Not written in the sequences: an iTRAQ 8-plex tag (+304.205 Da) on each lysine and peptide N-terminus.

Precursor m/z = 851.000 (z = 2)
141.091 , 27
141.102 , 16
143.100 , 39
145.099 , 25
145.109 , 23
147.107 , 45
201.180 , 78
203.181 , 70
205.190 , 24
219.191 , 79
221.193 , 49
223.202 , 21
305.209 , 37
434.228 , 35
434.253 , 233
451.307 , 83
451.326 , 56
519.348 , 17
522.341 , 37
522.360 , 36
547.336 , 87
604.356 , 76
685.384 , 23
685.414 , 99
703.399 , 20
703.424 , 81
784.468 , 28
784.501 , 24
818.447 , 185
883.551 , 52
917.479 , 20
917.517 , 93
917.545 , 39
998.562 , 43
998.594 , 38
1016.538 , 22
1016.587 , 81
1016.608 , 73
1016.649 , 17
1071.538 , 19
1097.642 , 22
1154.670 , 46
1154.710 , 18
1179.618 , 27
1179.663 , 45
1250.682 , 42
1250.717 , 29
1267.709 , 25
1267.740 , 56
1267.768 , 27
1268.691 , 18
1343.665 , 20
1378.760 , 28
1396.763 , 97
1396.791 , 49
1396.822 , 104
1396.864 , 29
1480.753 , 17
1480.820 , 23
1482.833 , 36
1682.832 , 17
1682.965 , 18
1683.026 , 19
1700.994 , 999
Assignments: y1 = 451.33, y2 = 522.36, y3 = 685.41, y4 = 784.47, y5 = 883.55, y6 = 998.59, y7 = 1097.64, y8 = 1154.67, y9 = 1267.77, b1 = 434.25, b2 = 547.34, b3 = 604.36, b4 = 703.42, b5 = 818.45, b6 = 917.52, b7 = 1016.59, b8 = 1179.66, b9 = 1250.68, y9-NH3 = 1250.72, a2 = 519.35, prec = 1700.99, intact tag = 305.21
Hits:
1) ELGVDVVYAK | very strong
Modifications: only the fixed ones
Chemical formula: C64[13C]14H129N17[15N]2O22
Intensity explained: 61%
Taxon: Thermococcus eurythermalis
Measured neutral mass: 1699.985 Da
Order not fixed by the main ion series: none

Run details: Derived from Thermococcus eurythermalis. Sample details: strain: A501; material: cells; medium: Thermococcales rich medium; genome: CP008887-CP008888. The peptides result from digestion with trypsin. Instrument for these spectra: TripleTOF 5600.